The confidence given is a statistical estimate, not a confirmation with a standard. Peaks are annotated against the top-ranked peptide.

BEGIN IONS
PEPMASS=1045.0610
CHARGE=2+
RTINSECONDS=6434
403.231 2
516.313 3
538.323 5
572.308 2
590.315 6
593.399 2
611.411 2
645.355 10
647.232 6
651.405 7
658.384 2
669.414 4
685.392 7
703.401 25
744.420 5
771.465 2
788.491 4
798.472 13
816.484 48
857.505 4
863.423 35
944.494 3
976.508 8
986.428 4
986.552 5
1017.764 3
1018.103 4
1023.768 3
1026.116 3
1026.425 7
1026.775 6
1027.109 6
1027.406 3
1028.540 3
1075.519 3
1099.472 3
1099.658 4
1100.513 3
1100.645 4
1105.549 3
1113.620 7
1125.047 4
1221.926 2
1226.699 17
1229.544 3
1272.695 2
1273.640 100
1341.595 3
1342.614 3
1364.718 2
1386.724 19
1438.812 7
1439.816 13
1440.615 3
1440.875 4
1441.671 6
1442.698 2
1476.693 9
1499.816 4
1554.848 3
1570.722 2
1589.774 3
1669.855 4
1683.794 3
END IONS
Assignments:
- 1273.640: y11
- 816.484: b7
- 863.423: y7
- 703.401: b6
- 1386.724: y12
- 1226.699: b11
- 798.472: b7-H2O
- 976.508: y8
- 1113.620: b10
- 685.392: b6-H2O
- 590.315: b5
- 788.491: a7
- 1669.855: b15-NH3
- 1499.816: y13
- 1105.549: y9
- 572.308: b5-H2O
- 403.231: y3
Hits:
1. ILFSEILPAQ[Deamidated]IPFSEIN[Deamidated]R - 0.90
PTMs: deamidation on Q10 and deamidation on N17; Monoisotopic mass: 2088.1143 Da; Error: -3.3 ppm; Intensity explained: 61%; Backbone bonds with an ion: 7 of 17; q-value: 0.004; Order not shown by the fragments: I1-E5, P8-A9, P12-E15, I16-R18

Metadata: Proteolysis was carried out with trypsin. Instrument = LTQ Orbitrap Velos; fragmentation = CID.